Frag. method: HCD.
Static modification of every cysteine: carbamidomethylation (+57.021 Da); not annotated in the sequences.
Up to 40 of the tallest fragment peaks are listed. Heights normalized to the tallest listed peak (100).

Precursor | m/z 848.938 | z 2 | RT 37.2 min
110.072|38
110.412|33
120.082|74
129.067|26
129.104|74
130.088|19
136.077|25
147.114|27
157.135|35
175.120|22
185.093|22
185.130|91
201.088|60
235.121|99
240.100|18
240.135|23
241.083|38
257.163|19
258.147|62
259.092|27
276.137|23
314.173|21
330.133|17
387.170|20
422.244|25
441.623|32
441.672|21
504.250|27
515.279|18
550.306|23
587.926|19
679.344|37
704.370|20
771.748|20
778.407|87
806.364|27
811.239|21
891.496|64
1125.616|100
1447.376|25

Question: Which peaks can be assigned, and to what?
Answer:
y1 +K 147.114
y3 +FQ 422.244
y4 +Q 550.306
y5 +E 679.344
y6 +V 778.407
y7 +L 891.496
y9 +PH 1125.616
b2 +LA 185.130
b3 +E 314.173
b7 806.364
y1-H2O 129.104
y1-NH3 130.088
y2-H2O 257.163
y2-NH3 258.147
a2 157.135
int. AE 201.088
int. PH 235.121
int. QF 276.137
int. AEE 330.133
int. VEQF 504.250
immonium H 110.072
immonium F 120.082

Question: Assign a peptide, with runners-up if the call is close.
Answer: LAEEEPHLVEQFQK, probability 99%

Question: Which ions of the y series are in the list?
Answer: y1, y3, y4, y5, y6, y7 and y9.

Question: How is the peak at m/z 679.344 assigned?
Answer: m/z 679.344 is y5: the last 5 residues (EQFQK), charge 1+.

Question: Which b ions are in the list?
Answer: b2, b3 and b7.

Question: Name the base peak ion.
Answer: That's y9 at m/z 1125.616, in other words the last 9 residues (PHLVEQFQK), charge 1+.